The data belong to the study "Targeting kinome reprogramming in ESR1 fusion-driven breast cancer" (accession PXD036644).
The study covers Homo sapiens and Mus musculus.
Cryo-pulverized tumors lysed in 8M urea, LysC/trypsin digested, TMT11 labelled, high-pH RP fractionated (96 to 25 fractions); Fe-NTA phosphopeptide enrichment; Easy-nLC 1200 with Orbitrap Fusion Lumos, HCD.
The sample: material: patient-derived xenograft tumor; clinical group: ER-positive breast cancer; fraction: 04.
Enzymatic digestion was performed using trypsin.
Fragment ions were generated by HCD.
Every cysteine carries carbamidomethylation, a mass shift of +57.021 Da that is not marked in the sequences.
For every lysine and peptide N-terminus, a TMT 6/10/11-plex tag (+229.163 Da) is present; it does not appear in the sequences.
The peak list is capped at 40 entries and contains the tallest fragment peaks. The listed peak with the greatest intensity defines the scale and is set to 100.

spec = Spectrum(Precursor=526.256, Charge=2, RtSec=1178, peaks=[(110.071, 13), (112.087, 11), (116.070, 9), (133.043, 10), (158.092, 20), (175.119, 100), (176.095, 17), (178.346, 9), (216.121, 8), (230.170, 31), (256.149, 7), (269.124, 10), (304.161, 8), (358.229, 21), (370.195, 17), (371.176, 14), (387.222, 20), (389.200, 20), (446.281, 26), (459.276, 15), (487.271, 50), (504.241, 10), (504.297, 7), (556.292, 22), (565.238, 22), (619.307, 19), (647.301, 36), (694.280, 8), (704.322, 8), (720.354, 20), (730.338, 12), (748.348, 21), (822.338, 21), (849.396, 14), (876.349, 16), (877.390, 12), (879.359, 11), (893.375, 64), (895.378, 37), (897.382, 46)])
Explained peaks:
175.119,y1
304.161,y2
565.238,y4
694.280,y5
358.229,b2
487.271,b3
647.301,b4
748.348,b5
877.390,b6
158.092,y1-NH3
730.338,b5-H2O
459.276,a3
619.307,a4
720.354,a5
849.396,a6
112.087,imm R-NH3
133.043,imm C(cam)
230.170,tag ion
Interpretation: GAECTER - near certain, 98%
Mods: only the fixed ones
Theoretical neutral mass: 1050.4967 Da
Backbone bonds with an ion: 5 of 6
Precursor neutral mass: 1050.497 Da
Residues whose order the peaks leave open: G1-A2